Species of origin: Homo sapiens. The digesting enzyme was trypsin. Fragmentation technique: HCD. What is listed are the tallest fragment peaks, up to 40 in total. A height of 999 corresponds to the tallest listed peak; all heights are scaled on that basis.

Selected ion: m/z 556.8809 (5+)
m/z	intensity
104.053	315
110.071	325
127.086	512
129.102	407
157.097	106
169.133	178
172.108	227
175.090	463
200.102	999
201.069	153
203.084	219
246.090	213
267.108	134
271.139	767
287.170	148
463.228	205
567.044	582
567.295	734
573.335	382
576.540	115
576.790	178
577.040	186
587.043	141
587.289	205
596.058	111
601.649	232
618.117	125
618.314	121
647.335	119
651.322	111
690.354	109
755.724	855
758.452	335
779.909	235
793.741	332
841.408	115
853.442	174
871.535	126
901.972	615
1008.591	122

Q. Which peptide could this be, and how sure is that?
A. [Carbamyl]-GVAMNPVEHPFGGGNHQHIGKPSTIR
Estimated probability: 0.99

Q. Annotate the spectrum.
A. M immonium 104.053, H immonium 110.071, a2 172.108, internal AM-28 175.090, b2 200.102, internal AM 203.084, internal MN 246.090, internal EH 267.108, b3 271.139, y5^2 287.170, internal PVEH 463.228, y5 573.335, y17^3 601.649, y18^3 647.335, y19^3 690.354, y21^3 755.724, y7 758.452, y15^2 779.909, y22^3 793.741, y16^2 853.442, y8 871.535, y17^2 901.972, y9 1008.591

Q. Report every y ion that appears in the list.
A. y5, y7, y8, y9, y15, y16, y17, y18, y19, y21 and y22.